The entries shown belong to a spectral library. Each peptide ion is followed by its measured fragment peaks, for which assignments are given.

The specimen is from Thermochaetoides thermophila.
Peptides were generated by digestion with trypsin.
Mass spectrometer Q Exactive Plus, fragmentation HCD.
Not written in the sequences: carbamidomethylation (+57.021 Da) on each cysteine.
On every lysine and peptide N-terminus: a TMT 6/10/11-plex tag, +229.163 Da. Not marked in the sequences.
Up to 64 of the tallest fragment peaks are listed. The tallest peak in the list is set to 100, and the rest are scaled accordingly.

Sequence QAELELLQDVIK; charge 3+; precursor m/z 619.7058
```
101.501;2,
173.468;5,
187.107;1,
199.180;2 = LL-CO internal,
216.097;1 = QD-CO internal,
226.081;2,
227.066;3,
227.175;2 = LL internal,
230.170;6 = intact tag,
242.149;5 = LQ internal,
243.133;3 = EL internal,
244.092;10 = QD internal,
336.199;2,
340.149;3,
343.161;3 = QDV internal,
357.176;7 = LQD internal,
358.228;3 = b1+,
375.272;2,
376.275;42 = y1+,
400.720;6,
407.254;4 = y5-H2O++,
429.265;3 = b2+,
457.263;3,
470.259;2 = LLQD internal,
488.356;2,
489.359;63 = y2+,
513.806;1,
530.313;1 = a3+,
558.307;20 = b3+,
588.427;23 = y3+,
635.345;1,
643.397;1 = a4+,
671.391;20 = b4+,
702.450;1,
703.454;36 = y4+,
772.440;5 = a5+,
799.432;4,
800.434;100 = b5+,
813.500;3 = y5-H2O+,
814.487;10 = y5-NH3+,
831.512;20 = y5+,
885.523;4 = a6+,
895.507;3 = b6-H2O+,
909.560;1,
912.517;2,
913.518;69 = b6+,
944.596;4 = y6+,
998.609;1 = a7+,
1026.602;16 = b7+,
1269.689;5 = b9+
```
Posterior probability: 99%

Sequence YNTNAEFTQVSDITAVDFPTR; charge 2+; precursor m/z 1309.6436
```
145.515;3,
145.571;4,
145.627;4,
145.634;2,
158.092;2 = y1-NH3+,
173.464;25,
173.473;10,
175.118;8 = y1+,
230.169;24 = intact tag,
259.138;3 = y2-NH3+,
356.191;11 = y3-NH3+,
365.237;9 = a1+,
373.218;11 = y3+,
393.232;18 = b1+,
410.258;2,
479.281;5 = a2+,
503.260;7 = y4-NH3+,
507.275;14 = b2+,
520.286;100 = y4+,
535.260;2,
564.297;2,
580.326;5 = a3+,
585.784;3,
608.323;9 = b3+,
618.284;2 = y5-NH3+,
625.345;3,
635.312;10 = y5+,
678.337;2,
694.370;4 = a4+,
699.848;2,
722.367;18 = b4+,
723.362;4,
734.382;3 = y6+,
765.407;6 = a5+,
793.403;14 = b5+,
805.418;5 = y7+,
894.445;4 = a6+,
906.464;6 = y8+,
922.446;27 = b6+,
1019.550;25 = y9+,
1041.513;3 = a7+,
1069.510;14 = b7+,
1134.573;5 = y10+,
1142.570;2 = a8+,
1170.559;9 = b8+,
1199.400;2,
1221.606;12 = y11+,
1270.621;2 = a9+,
1279.120;4,
1280.609;3 = b9-H2O+,
1287.631;4,
1292.137;2,
1298.614;7 = b9+,
1300.644;15 = p-H2O++,
1301.138;28 = p-NH3++,
1320.679;7 = y12+,
1397.692;7 = b10+,
1448.733;3 = y13+,
1549.788;7 = y14+,
1583.721;3,
1599.722;7,
1600.741;8,
1697.853;4,
1826.892;2
```
Posterior probability: 99%

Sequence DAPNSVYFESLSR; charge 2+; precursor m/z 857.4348
```
110.071;11,
112.086;6 = immonium R-NH3,
120.081;12 = immonium F,
133.043;6,
136.075;23 = immonium Y,
158.092;5 = y1-NH3+,
159.091;10,
173.149;7,
173.470;11,
175.119;34 = y1+,
186.152;6,
230.170;64 = intact tag,
245.124;17 = y2-NH3+,
248.180;66,
273.212;16,
344.194;6,
345.196;100 = b1+,
365.238;8,
376.275;28,
388.238;40 = a2+,
398.213;9,
416.233;66 = b2+,
462.266;42 = y4+,
488.750;7,
489.251;7,
489.358;9,
513.287;6 = b3+,
591.306;8 = y5+,
603.404;11,
627.327;12 = b4+,
686.367;7 = a5+,
696.352;8 = b5-H2O+,
714.361;24 = b5+,
738.376;16 = y6+,
785.435;15 = a6+,
795.416;11 = b6-H2O+,
813.430;56 = b6+,
824.935;13,
836.422;6,
839.921;7,
842.430;8,
848.428;47 = p-H2O++,
901.439;33 = y7+,
976.492;40 = b7+,
1000.508;14 = y8+,
1045.571;5,
1087.540;17 = y9+,
1123.562;15 = b8+,
1201.578;10 = y10+,
1252.603;21 = b9+,
1281.625;8,
1298.636;94 = y11+,
1321.620;6 = b10-H2O+,
1322.634;6 = b10-H2O+ isotope,
1339.635;10 = b10+,
1352.646;6 = y12-NH3+,
1369.673;76 = y12+,
1484.688;15,
1539.730;8,
1541.728;6,
1556.737;17,
1557.741;20,
1558.746;31,
1559.745;57
```
Posterior probability: 99%